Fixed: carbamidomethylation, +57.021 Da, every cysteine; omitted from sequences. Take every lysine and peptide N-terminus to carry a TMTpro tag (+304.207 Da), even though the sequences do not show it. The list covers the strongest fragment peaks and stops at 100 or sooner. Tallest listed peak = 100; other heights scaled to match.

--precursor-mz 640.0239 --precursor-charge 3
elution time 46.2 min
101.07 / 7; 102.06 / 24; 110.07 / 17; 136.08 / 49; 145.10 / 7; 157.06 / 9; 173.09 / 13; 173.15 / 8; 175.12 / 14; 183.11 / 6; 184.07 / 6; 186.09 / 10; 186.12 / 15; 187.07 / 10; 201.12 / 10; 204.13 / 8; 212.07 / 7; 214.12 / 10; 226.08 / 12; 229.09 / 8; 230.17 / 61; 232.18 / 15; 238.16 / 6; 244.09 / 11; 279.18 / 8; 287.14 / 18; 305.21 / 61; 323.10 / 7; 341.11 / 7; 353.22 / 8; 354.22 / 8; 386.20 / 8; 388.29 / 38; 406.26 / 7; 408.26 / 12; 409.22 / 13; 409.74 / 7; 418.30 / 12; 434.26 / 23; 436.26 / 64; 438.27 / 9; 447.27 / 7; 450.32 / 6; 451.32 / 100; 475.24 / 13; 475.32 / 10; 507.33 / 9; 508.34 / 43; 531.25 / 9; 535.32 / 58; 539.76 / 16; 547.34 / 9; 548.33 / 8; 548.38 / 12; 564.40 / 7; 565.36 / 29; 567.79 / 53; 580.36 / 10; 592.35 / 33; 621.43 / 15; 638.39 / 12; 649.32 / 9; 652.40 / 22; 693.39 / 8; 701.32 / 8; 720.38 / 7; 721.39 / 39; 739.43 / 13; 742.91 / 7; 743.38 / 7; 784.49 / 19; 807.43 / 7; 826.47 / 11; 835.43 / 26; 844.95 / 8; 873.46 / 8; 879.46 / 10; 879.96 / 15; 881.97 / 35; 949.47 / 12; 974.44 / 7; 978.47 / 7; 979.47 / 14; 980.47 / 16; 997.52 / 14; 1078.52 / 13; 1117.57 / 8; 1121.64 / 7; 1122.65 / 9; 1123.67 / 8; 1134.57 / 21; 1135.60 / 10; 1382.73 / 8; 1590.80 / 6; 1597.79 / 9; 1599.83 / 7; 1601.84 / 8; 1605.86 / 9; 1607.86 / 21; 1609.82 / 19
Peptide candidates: {"ELRDGGSDYLGK": 0.99}
Mods: only the fixed ones
Error: +2.4 ppm
Cleavages seen: 7 of 11
Observed mass: 1917.050 Da
Residues the ladder does not order: R3-D4, G5-D8
Identified fragments:
imm E: 102.06
imm Y: 136.08
cleaved tag: 305.21
a1: 406.26
b4 2+: 409.74
b1: 434.26
y1: 451.32
y2: 508.34
b2: 547.34
b8 2+: 567.79
y3: 621.43
b9 2+: 649.32
y11 2+: 742.91
y4: 784.49
b8: 1134.57

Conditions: The sample analysed here came from Arabidopsis thaliana. Recorded for this sample: material: seedlings; medium: MS solid medium. The peptides come from proteins digested with trypsin. Instrument = Q Exactive HF; fragmentation = HCD.